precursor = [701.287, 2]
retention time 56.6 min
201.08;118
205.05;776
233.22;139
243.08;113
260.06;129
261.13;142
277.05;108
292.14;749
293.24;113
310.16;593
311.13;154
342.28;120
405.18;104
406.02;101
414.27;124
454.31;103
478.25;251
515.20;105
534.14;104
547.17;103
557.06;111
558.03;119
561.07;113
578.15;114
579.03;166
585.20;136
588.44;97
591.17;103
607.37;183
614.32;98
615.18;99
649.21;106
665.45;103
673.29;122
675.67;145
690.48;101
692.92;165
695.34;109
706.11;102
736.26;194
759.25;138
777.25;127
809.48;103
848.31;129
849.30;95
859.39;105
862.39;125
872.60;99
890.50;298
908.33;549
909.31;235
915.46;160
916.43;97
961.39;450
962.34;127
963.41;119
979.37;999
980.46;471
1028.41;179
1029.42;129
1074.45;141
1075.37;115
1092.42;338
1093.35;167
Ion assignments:
| m/z | ion |
|---|---|
| 310.16 | y3 |
| 260.06 | b3 |
| 478.25 | b5 |
| 607.37 | b6 |
| 736.26 | b7 |
| 908.33 | b9 |
| 979.37 | b10 |
| 1092.42 | b11 |
| 292.14 | y3-H2O |
| 405.18 | y4-H2O |
| 961.39 | b10-H2O |
| 1074.45 | b11-H2O |
| 909.31 | b9 M+1 |
| 962.34 | b10-H2O M+1 |
| 980.46 | b10 M+1 |
| 1075.37 | b11-H2O M+1 |
| 1093.35 | b11 M+1 |
Possible peptides: {"AMGAM[+15.9949]EEGDAIFGS": "60%", "AM[+15.9949]GAMEEGDAIFGS": "35%"}
Observed mass: 1400.559 Da

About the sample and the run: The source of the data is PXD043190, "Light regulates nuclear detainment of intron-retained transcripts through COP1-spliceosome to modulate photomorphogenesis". The sample is from Arabidopsis thaliana. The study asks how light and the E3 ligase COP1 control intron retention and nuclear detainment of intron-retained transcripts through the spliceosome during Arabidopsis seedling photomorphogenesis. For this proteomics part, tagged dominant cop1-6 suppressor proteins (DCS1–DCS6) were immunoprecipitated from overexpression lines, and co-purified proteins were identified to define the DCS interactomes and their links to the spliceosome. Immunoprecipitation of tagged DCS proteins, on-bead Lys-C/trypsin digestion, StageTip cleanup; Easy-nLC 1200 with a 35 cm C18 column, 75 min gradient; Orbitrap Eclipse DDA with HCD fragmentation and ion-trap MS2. Sample conditions: genotype: DCS6 overexpression (YFP tag); treatment: immunoprecipitation bait DCS6 (YFP tag). Enzyme: trypsin. Fragmentation: HCD. Expect fragment mass errors of up to 0.5 m/z.